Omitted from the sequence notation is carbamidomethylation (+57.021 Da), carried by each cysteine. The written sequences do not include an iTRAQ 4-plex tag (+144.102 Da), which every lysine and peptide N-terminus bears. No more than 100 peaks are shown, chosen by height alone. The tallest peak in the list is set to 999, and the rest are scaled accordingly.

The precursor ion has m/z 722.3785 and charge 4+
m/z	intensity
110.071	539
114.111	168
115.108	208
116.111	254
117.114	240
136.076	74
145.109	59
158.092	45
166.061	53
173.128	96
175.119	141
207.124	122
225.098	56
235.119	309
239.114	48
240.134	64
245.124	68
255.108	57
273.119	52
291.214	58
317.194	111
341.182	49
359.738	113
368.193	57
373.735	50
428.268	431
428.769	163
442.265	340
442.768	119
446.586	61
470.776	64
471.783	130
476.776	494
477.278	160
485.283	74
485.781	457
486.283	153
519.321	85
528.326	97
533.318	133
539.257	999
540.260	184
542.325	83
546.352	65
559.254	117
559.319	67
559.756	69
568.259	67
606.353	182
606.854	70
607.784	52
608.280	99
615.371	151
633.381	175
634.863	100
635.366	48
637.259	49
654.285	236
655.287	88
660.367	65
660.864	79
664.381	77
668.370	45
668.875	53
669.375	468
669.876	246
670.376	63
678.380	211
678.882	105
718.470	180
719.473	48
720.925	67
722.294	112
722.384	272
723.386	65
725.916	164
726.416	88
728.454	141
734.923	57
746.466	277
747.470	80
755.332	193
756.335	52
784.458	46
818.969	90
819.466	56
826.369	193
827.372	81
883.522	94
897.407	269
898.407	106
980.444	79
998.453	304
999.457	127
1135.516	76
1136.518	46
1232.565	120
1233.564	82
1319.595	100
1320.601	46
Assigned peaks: 539.257 y5+, 110.071 Imm-H, 476.776 b6-H2O++, 669.375 b10-H2O++, 485.781 b6++, 442.265 b5++, 235.119 internal PH, 998.453 y10+, 746.466 b4+, 722.384 precursor++++, 897.407 y9+, 116.111 tag reporter, 669.876 b10-H2O++ M+1, 117.114 tag reporter, 654.285 y6+, 678.380 b10++, 115.108 tag reporter, 755.332 y7+, 826.369 y8+, 540.260 y5+ M+1, 606.353 b8++, 718.470 a4+, 633.381 b3+, 114.111 tag reporter, 725.916 b11-H2O++, 477.278 b6-H2O++ M+1, 486.283 b6++ M+1, 615.371 b3-H2O+, 175.119 y1+, 728.454 b4-H2O+, 533.318 b7-H2O++, 999.457 y10+ M+1, 207.124 internal PH-CO, 1232.565 y12+, 442.768 b5++ M+1, 559.254 y11-H2O++, 317.194 b3++, 898.407 y9+ M+1, 678.882 b10++ M+1, 1319.595 y13+, 634.863 b9++, 883.522 b5+, 818.969 b13-H2O++, 726.416 b11-H2O++ M+1, 655.287 y6+ M+1, 542.325 b7++, 1233.564 y12+ M+1, 827.372 y8+ M+1, 747.470 b4+ M+1, 980.444 y10-H2O+, 1135.516 y11+, 136.076 Imm-Y, 606.854 b8++ M+1, 559.756 y11-H2O++ M+1, 245.124 y2-NH3+, 568.259 y11++, 546.352 b2+, 670.376 b10-H2O++ M+2, 145.109 cleaved tag, 255.108 internal QGS-H2O, 734.923 b11++, 819.466 b13-H2O++ M+1, 225.098 internal HS, 756.335 y7+ M+1, 607.784 y12-H2O++, 273.119 internal QGS, 373.735 b4++, 637.259 y6-NH3+, 239.114 internal HT, 635.366 b9++ M+1, 719.473 a4+ M+1, 1320.601 y13+ M+1, 1136.518 y11+ M+1, 784.458 b12++, 158.092 y1-NH3+
Potential peptides:
#1 KESIHSIQGSIVSPHTAATN[Deamidated]GGYSR (near certain, 99%)
Chemical formula: C118[13C]6H200N36[15N]2O41; Theoretical neutral mass: 2885.4875 Da; Matched intensity: 83%; Backbone bonds with an ion: 20 of 24; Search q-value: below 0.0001; Taxon: Mus musculus; Residues whose order the peaks leave open: K1-E2, G21-S24

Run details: The sample material stems from Mus musculus. Sample details: material: sperm; itraq mix: Cmtm4 knockout and wild type. Digestion protease: trypsin. Data acquired on Q Exactive.